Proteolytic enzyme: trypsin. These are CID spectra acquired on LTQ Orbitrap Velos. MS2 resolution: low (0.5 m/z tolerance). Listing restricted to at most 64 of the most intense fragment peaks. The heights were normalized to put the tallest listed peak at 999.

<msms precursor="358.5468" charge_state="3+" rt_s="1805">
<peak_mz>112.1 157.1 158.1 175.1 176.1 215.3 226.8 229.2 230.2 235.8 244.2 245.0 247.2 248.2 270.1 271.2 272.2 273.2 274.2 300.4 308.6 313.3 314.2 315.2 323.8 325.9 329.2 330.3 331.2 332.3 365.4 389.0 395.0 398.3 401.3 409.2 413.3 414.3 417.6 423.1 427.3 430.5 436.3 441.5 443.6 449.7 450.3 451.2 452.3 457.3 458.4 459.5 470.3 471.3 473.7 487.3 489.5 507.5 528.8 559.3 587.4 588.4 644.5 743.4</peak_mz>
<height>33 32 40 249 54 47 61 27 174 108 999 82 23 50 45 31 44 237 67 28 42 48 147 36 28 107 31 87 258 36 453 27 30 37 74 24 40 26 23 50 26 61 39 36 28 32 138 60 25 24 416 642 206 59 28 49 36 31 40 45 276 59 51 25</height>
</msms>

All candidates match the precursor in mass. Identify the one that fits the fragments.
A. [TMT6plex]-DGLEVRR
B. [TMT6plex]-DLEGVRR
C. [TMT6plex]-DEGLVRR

Answer: B

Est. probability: 99%
Labelled peaks:
- 175.1: y(1)
- 331.2: y(2)
- 487.3: y(4)
- 365.4: y(6)++
- 458.4: b(2)
- 587.4: b(3)
- 644.5: b(4)
- 743.4: b(5)
- 450.3: b(6)++
- 470.3: y(4)-NH3
- 244.2: y(4)++ or y(6)+++
- 471.3: y(4)-NH3 iso1
- 588.4: b(3) iso1